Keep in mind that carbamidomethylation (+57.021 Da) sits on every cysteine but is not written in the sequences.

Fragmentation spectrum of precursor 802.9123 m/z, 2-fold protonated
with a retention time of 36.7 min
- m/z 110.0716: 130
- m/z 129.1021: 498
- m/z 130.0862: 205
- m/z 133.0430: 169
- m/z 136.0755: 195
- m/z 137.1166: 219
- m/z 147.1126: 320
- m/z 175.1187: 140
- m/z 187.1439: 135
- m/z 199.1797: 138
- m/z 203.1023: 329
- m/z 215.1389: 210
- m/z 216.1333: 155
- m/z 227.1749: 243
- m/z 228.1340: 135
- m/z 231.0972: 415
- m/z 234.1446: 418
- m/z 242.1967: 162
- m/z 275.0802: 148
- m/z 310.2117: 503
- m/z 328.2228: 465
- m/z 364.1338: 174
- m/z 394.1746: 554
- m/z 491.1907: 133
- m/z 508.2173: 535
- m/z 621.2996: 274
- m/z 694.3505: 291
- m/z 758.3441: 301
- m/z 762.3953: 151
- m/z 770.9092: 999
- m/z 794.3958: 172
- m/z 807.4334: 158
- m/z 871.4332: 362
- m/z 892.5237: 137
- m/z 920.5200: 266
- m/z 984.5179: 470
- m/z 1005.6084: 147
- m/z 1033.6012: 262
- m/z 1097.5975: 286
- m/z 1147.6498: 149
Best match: RIM[Oxidation]PEDIIINCSK
Certainty: confident
Could also be: none close
PTMs: oxidation on M3
Chemical formula: C67H117N19O22S2
Matched intensity: 64%
Cleavages seen: 7 of 12
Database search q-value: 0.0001
From protein: DNA topoisomerase 1 (TOP1, P11387)
Protein positions: 376-388
Measured neutral mass: 1603.810 Da
Ion assignments: 129.1021: y1-H2O; 130.0862: y1-NH3; 133.0430: Imm-C(cam); 147.1126: y1; 216.1333: y2-H2O; 234.1446: y2; 242.1967: a2; 394.1746: y3; 491.1907: y4-NH3; 508.2173: y4; 621.2996: y5; 694.3505: b6-CH4SO; 758.3441: b6; 770.9092: prec-CH4SO^2; 794.3958: prec-NH3^2; 807.4334: b7-CH4SO; 871.4332: b7; 920.5200: b8-CH4SO; 984.5179: b8; 1033.6012: b9-CH4SO; 1097.5975: b9; 1147.6498: b10-CH4SO

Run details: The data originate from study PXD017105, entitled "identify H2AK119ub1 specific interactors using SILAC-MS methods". Sample: Homo sapiens. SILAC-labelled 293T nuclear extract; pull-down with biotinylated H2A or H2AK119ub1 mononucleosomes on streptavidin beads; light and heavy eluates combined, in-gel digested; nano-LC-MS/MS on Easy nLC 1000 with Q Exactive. Protease for the digest: trypsin. The instrument in this experiment was Q Exactive; ions were fragmented by HCD.